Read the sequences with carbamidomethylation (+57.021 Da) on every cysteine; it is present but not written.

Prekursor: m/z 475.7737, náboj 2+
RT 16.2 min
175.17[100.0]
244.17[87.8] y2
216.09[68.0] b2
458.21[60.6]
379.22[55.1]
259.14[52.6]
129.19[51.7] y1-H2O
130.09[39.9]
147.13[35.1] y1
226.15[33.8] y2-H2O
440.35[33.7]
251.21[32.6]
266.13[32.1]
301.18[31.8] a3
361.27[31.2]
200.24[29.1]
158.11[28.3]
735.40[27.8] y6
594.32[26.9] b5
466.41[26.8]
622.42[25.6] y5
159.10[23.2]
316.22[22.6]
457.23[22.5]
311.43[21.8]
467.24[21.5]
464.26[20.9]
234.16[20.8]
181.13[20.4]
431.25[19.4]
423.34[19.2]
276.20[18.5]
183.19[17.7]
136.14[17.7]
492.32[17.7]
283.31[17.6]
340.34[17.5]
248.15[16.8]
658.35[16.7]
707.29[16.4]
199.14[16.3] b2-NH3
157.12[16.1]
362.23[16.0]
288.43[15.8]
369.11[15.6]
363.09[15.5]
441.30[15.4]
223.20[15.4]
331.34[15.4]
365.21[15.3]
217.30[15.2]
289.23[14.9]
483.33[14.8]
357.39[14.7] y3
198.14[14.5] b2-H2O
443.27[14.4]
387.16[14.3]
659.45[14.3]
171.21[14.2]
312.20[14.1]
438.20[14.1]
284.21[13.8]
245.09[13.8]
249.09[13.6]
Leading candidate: SQLHQLPK [very high]
Mods: none | Elemental formula: C42H71N13O12 | Mass error: -1.8 ppm | From protein: Low-density lipoprotein receptor-related protein 8 (LRP8, Q14114) | Location: 932-939 | Protein's organism: Homo sapiens | Neutral mass: 949.533 Da | Stretches of unproven order: S1-Q2, H4-Q5

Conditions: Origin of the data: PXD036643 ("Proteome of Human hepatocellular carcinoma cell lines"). The origin of the sample is Homo sapiens. Proteolysis was carried out with trypsin. Acquired on Q Exactive HF with HCD. MS2 resolution: low (0.5 m/z tolerance).